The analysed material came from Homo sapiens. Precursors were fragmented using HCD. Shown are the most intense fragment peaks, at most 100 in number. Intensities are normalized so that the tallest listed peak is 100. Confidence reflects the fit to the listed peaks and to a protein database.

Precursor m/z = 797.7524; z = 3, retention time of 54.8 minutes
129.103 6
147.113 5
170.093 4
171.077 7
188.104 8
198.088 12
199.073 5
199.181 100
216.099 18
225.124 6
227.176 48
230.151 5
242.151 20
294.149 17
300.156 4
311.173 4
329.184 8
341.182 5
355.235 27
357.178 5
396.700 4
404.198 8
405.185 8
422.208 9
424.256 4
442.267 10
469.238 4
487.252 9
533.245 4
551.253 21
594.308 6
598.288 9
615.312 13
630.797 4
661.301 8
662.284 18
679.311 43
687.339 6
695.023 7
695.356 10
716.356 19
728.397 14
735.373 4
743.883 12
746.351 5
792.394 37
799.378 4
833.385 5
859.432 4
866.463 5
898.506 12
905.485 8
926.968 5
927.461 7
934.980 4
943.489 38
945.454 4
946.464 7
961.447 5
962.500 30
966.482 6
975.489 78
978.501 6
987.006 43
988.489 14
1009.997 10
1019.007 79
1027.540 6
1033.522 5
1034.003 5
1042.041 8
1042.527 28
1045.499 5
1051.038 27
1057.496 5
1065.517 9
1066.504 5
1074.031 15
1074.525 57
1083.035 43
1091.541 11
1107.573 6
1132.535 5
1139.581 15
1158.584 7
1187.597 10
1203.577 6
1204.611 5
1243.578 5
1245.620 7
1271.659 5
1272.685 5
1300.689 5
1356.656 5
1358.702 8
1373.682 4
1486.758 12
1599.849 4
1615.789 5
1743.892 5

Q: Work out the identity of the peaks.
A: 129.103: y1-H2O; 147.113: y1; 188.104: internal QS-CO; 198.088: internal QS-H2O; 199.181: a2; 216.099: internal QS; 227.176: b2; 230.151: y2-CH4SO; 242.151: internal LQ; 294.149: y2; 300.156: internal LEG; 311.173: internal LQS-H2O; 329.184: internal LQS; 355.235: b3; 396.700: y6++; 404.198: y3-H2O; 405.185: y3-NH3; 422.208: y3; 424.256: b4-H2O; 442.267: b4; 487.252: y4-CH4SO; 533.245: y4-H2O; 551.253: y4; 594.308: b10++; 615.312: y5-CH4SO; 661.301: y5-H2O; 662.284: y5-NH3; 679.311: y5; 728.397: y6-CH4SO; 735.373: b13-NH3++; 743.883: b13++; 746.351: internal PSFREE; 792.394: y6; 898.506: y8-CH4SO; 905.485: y7; 926.968: y15++; 943.489: y16-CH4SO++; 962.500: y8; 966.482: y16-H2O++; 975.489: y16++; 987.006: y17-CH4SO++; 1009.997: y17-H2O++; 1019.007: y17++; 1027.540: y9-CH4SO; 1051.038: y18-CH4SO++; 1074.031: y18-H2O++; 1074.525: y9-NH3; 1083.035: y18++; 1091.541: y9; 1107.573: y19-CH4SO++; 1139.581: y19++; 1300.689: b11; 1486.758: b13; 1599.849: b14

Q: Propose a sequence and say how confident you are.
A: ILQSPSFREELEGLIQEQM(ox)K, 99%

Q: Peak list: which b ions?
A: b2, b3, b4, b10, b11, b13 and b14.

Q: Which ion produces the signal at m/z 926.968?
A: It is y15++ at m/z 926.968: the last 15 residues (SFREELEGLIQEQMK), charge 2+.

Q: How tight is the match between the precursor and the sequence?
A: Against the calculated m/z of 797.7457, the error is +8.4 ppm.